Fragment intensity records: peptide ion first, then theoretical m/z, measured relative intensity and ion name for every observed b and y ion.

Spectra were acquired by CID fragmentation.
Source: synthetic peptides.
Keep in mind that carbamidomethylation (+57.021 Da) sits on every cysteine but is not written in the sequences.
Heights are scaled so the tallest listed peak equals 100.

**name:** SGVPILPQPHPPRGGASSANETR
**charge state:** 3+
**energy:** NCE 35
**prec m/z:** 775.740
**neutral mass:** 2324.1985
Product m/z  Abundance  annotation
244.129  1  b3
260.130  1  y4^2
276.167  3  y2
295.648  1  y5^2
339.164  1  y6^2
341.182  1  b4
405.209  1  y3
454.266  3  b5
475.220  1  y10^2
519.252  1  y4
553.271  1  y11^2
562.317  1  b11^2
567.350  9  b6
590.289  1  y5
650.324  14  y13^2
664.403  1  b7
677.321  1  y6
688.893  3  b13^2
717.404  2  b14^2
718.853  2  y14^2
764.353  5  y7
767.379  14  y15^2
781.434  1  b16^2
792.461  1  b8
831.409  2  y16^2
835.390  1  y8
868.466  1  b18^2
879.935  100  y17^2
889.514  1  b9
892.412  1  y9
903.984  4  b19^2
936.477  14  y18^2
949.433  1  y10
961.006  1  b20^2
993.019  6  y19^2
1025.527  6  b21^2
1026.573  9  b10
1041.546  28  y20^2
1076.051  1  b22^2
1091.080  1  y21^2
1105.534  1  y11
1119.591  1  y22^2
1123.626  1  b11
1202.587  1  y12
1299.640  1  y13
1376.780  1  b13

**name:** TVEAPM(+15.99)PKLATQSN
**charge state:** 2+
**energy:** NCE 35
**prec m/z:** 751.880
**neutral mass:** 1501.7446
Product m/z  Abundance  annotation
220.093  4  y2
330.166  14  b3
348.151  5  y3
401.203  24  b4
449.199  10  y4
498.256  1  b5
503.255  2  y9^2
520.236  8  y5
551.782  79  y10^2
578.308  8  b11^2
587.300  45  y11^2
633.320  31  y6
642.337  44  b12^2
645.291  25  b6
651.822  47  y12^2
685.853  91  b13^2
701.356  2  y13^2
761.415  1  y7
858.468  48  y8
870.439  4  b8
983.523  17  b9
1005.503  3  y9
1054.560  36  b10
1102.556  100  y10
1155.608  24  b11
1173.593  26  y11
1283.666  30  b12
1302.636  7  y12
1370.698  1  b13

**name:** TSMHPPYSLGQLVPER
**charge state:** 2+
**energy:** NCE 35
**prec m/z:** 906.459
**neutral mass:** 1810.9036
Product m/z  Abundance  annotation
304.162  1  y2
320.127  1  b3
401.214  11  y3
451.197  1  b8^2
456.269  1  y8^2
457.186  20  b4
500.283  3  y4
536.250  1  b10^2
554.239  3  b5
581.317  1  y10^2
600.279  1  b11^2
613.367  2  y5
651.292  1  b6
678.370  70  y12^2
706.356  1  b13^2
741.425  5  y6
746.899  19  y13^2
754.882  2  b14^2
798.447  8  y7
812.419  5  y14^2
814.355  5  b7
819.403  2  b15^2
855.935  4  y15^2
911.531  3  y8
998.563  6  y9
1014.471  3  b9
1071.493  1  b10
1161.626  2  y10
1199.551  2  b11
1258.679  15  y11
1312.635  3  b12
1355.732  100  y12
1411.704  17  b13
1492.791  1  y13
1508.757  1  b14
1623.831  1  y14
1637.799  2  b15

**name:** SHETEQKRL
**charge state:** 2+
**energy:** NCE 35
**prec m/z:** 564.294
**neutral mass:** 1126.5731
Product m/z  Abundance  annotation
225.098  73  b2
288.203  13  y2
292.619  1  b5^2
337.203  3  y5^2
354.141  38  b3
387.727  1  y6^2
416.298  12  y3
452.248  3  y7^2
455.188  11  b4
498.746  38  b8^2
520.778  46  y8^2
544.357  33  y4
584.231  9  b5
673.399  19  y5
712.290  7  b6
774.447  73  y6
840.385  9  b7
903.489  100  y7

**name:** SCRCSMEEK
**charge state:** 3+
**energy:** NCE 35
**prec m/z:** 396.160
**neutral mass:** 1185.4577
Product m/z  Abundance  annotation
147.113  13  y1
202.589  7  b3^2
203.103  2  y3^2
248.070  13  b2
268.623  31  y4^2
276.155  38  y2
282.604  16  b4^2
312.139  15  y5^2
326.121  15  b5^2
391.641  3  b6^2
392.154  1  y6^2
404.171  9  b3
405.198  21  y3
456.162  38  b7^2
470.205  100  y7^2
520.683  29  b8^2
536.238  56  y4
550.220  52  y8^2
564.202  8  b4
623.271  17  y5
651.234  10  b5
782.274  5  b6
783.301  4  y6
911.317  2  b7
939.402  1  y7

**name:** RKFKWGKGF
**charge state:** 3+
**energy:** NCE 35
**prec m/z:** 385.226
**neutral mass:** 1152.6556
Product m/z  Abundance  annotation
143.105  1  b2^2
166.086  16  y1
176.105  1  y3^2
216.640  2  b3^2
223.108  13  y2
280.687  100  b4^2
285.203  10  b2
297.655  6  y5^2
351.203  10  y3
361.703  5  y6^2
373.727  40  b5^2
402.237  4  b6^2
408.224  25  y4
432.272  12  b3
435.237  3  y7^2
466.285  63  b7^2
494.796  40  b8^2
499.285  1  y8^2
560.367  19  b4
594.303  42  y5
722.398  1  y6
746.446  1  b5
803.468  2  b6
869.467  1  y7

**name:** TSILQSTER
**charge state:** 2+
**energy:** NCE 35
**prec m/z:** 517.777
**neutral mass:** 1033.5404
Product m/z  Abundance  annotation
175.119  5  y1
189.087  11  b2
302.171  34  b3
304.162  9  y2
310.654  2  y5^2
367.196  3  y6^2
405.209  17  y3
415.255  46  b4
423.738  39  y7^2
467.254  5  y8^2
492.241  89  y4
543.314  20  b5
620.300  100  y5
630.346  4  b6
731.393  2  b7
733.384  94  y6
846.468  33  y7
860.436  3  b8
933.500  2  y8

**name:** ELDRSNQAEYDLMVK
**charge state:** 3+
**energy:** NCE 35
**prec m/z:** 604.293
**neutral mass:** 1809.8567
Product m/z  Abundance  annotation
189.114  1  y3^2
243.134  4  b2
246.181  10  y2
301.151  1  b5^2
303.170  2  y5^2
358.161  16  b3
358.172  16  b6^2
377.222  13  y3
384.702  13  y6^2
422.201  10  b7^2
449.223  37  y7^2
457.720  21  b8^2
484.742  12  y8^2
490.306  49  y4
514.262  7  b4
522.241  18  b9^2
548.771  7  y9^2
605.333  1  y5
605.792  1  y10^2
661.286  4  b11^2
715.337  4  b6
717.828  6  b12^2
727.359  6  y12^2
768.396  100  y6
783.349  7  b13^2
784.872  28  y13^2
832.883  6  b14^2
843.396  3  b7
897.439  98  y7
914.433  5  b8
968.476  40  y8
1043.475  2  b9
1096.534  1  y9
1297.609  1  y11

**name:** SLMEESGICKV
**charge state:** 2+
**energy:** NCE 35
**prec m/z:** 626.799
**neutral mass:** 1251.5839
Product m/z  Abundance  annotation
201.123  8  b2
246.181  17  y2
332.164  10  b3
332.178  10  y6^2
406.212  36  y3
461.206  13  b4
461.221  13  y8^2
519.296  10  y4
526.741  100  y9^2
568.260  44  b10^2
576.317  21  y5
583.283  11  y10^2
590.249  25  b5
663.349  25  y6
677.281  12  b6
734.303  8  b7
792.392  19  y7
847.387  36  b8
921.435  39  y8
1007.417  42  b9
1052.475  36  y9
1135.512  8  b10

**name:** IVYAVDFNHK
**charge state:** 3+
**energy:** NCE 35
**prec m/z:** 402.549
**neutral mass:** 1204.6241
Product m/z  Abundance  annotation
147.113  1  y1
213.160  13  b2
273.145  3  y4^2
284.172  1  y2
330.659  1  y5^2
376.223  1  b3
380.193  2  y6^2
398.215  1  y3
415.711  2  y7^2
447.260  1  b4
497.243  100  y8^2
530.267  1  b9^2
545.283  1  y4
546.777  12  y9^2
660.310  1  y5
661.356  1  b6
759.378  1  y6
830.416  1  y7
922.467  1  b8
993.479  1  y8

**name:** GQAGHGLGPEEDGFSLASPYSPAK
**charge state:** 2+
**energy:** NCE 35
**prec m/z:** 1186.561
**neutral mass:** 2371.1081
Product m/z  Abundance  annotation
402.235  10  y4
451.205  13  b5
508.226  8  b6
565.298  3  y5
603.263  9  b13^2
621.310  26  b7
662.351  54  y6
670.330  1  y13^2
676.797  1  b14^2
678.332  20  b8
720.313  1  b15^2
734.851  1  y14^2
749.383  40  y7
775.385  2  b9
776.855  1  b16^2
799.373  1  y15^2
820.420  21  y8
855.890  1  b18^2
876.410  2  y17^2
904.416  13  b19^2
904.427  13  b10
932.952  1  y18^2
933.504  12  y9
985.948  1  b20^2
1020.536  27  y10
1029.464  2  b21^2
1033.470  18  b11
1148.497  80  b12
1167.604  4  y11
1205.518  3  b13
1224.626  100  y12
1339.653  20  y13
1352.587  14  b14
1439.619  7  b15
1468.695  20  y14
1552.703  16  b16
1597.738  2  y15
1623.740  37  b17
1694.791  37  y16
1710.772  37  b18
1751.812  70  y17
1864.896  13  y18
1921.918  39  y19
1970.888  12  b20

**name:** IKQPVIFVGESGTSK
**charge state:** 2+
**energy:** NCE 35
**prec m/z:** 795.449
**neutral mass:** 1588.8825
Product m/z  Abundance  annotation
234.145  1  y2
242.186  8  b2
333.159  3  y7^2
335.193  1  y3
370.245  34  b3
392.214  1  y4
456.227  1  y9^2
463.297  1  b8^2
467.298  1  b4
479.246  12  y5
512.769  1  y10^2
556.329  3  b10^2
562.303  1  y11^2
566.366  3  b5
608.289  2  y6
628.356  1  b12^2
665.310  32  y7
674.859  6  y13^2
678.880  2  b13^2
679.450  12  b6
722.396  5  b14^2
738.906  11  y14^2
764.378  13  y8
826.519  3  b7
911.447  25  y9
925.587  8  b8
982.608  1  b9
1024.531  11  y10
1111.651  3  b10
1123.599  2  y11
1198.683  1  b11
1220.652  100  y12
1255.704  1  b12
1348.711  20  y13
1443.784  4  b14